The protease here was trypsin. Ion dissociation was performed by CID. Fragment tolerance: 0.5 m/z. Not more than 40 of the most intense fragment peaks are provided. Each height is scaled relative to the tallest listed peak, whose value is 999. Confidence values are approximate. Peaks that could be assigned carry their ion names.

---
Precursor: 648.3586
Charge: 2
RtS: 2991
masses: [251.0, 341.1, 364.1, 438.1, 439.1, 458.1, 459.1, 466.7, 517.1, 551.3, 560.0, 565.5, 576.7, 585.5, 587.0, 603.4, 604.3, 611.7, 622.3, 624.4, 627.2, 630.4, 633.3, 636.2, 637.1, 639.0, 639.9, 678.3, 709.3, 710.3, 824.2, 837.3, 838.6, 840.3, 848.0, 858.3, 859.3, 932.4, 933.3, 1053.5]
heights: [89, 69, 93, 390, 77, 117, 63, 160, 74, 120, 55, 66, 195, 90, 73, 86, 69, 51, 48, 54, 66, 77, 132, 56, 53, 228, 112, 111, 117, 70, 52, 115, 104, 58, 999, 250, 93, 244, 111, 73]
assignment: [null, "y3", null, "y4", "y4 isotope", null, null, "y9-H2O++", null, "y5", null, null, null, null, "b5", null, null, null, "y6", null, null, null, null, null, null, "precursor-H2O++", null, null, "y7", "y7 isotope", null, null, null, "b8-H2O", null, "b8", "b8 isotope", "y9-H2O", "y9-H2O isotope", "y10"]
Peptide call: LECQISAIPPPK, probable
Molecular formula: C58H98N14O17S; Explained intensity: 42%; Bonds covered: 6 of 11; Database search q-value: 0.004